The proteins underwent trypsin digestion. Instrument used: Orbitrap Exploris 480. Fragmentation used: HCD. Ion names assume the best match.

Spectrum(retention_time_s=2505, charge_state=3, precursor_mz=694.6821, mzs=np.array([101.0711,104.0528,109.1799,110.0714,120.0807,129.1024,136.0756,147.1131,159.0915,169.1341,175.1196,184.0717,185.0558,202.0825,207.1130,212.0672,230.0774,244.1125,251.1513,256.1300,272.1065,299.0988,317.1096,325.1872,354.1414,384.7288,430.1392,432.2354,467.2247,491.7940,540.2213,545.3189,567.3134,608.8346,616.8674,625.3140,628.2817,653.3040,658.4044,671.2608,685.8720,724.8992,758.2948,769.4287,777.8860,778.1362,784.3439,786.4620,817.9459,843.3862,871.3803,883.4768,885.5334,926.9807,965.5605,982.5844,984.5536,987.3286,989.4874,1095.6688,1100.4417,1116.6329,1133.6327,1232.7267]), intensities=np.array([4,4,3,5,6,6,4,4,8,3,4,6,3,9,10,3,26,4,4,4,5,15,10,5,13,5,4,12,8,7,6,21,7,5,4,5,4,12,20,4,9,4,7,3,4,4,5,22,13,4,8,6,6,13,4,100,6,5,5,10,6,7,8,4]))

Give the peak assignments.
101.0711,Imm-Q
104.0528,Imm-M
110.0714,Imm-H
159.0915,Imm-W
175.1196,y1
202.0825,a2
212.0672,b2-H2O
230.0774,b2
251.1513,internal HI
299.0988,b3-H2O
317.1096,b3
325.1872,internal PVQ
354.1414,internal SEH
430.1392,b4-H2O
432.2354,y3
467.2247,internal SEHI
491.7940,y8^2
540.2213,internal WSEH
545.3189,y4
616.8674,y10^2
658.4044,y5
724.8992,y12^2
786.4620,y6
817.9459,y13^2
885.5334,y7
926.9807,y15^2
965.5605,y8-NH3
982.5844,y8
1095.6688,y9
1100.4417,b9
1232.7267,y10

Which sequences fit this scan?
NDSMWSEHIPVQIIAWR
Posterior probability: 99%
Could also be: none